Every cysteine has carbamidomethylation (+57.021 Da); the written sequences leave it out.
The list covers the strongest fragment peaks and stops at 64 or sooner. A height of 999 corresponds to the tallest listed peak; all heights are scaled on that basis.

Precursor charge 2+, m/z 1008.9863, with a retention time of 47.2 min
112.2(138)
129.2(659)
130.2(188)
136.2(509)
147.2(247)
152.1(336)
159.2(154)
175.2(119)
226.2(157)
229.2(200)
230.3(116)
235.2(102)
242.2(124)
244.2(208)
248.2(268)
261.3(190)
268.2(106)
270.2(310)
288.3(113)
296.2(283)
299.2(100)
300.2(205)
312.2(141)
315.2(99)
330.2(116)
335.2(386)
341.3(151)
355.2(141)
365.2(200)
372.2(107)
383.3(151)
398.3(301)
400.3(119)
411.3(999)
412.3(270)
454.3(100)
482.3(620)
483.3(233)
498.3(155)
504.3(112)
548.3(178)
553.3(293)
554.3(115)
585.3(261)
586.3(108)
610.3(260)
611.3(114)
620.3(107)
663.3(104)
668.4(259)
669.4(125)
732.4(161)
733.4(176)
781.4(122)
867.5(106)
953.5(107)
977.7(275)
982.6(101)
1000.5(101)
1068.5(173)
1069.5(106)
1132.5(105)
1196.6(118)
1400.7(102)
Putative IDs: {"(-17.03)-QALDAAGFKDTAIM(+15.99)SYSTK": "high, 99%"}
Mods: cyclisation to pyroglutamate on the N-terminus and oxidation on M14; Theoretical neutral mass: 2015.9510 Da; Intensity explained: 53%; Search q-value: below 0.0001; Protein match: Delta-aminolevulinic acid dehydratase (hemB, P0ACB2); Protein positions: 177-195; Neutral mass: 2015.958 Da; Residues whose order the peaks leave open: A2-L3, F8-K9, D10-I13
Peak labels:
mz,ion
112.2,b1
129.2,y1-H2O
136.2,immonium Y
147.2,y1
248.2,y2
268.2,a3
296.2,b3
335.2,y3
383.3,a4
411.3,b4
412.3,b4 iso1
454.3,a5
482.3,b5
483.3,b5 iso1
498.3,y4
553.3,b6
554.3,b6 iso1
585.3,y5
586.3,y5 iso1
610.3,b7
611.3,b7 iso1
732.4,y6
867.5,b9-H2O
953.5,y18++
982.6,b10-H2O
1132.5,y10

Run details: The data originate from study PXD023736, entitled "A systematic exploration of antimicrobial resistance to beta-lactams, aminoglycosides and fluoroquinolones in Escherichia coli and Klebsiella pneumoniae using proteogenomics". Taxon: Escherichia coli. Experimental condition: material: cell pellet; medium: Mueller-Hinton II broth; time: overnight culture. The peptides result from digestion with trypsin. Acquisition: HCD on Orbitrap Fusion Lumos. Expect fragment mass errors of up to 0.5 m/z.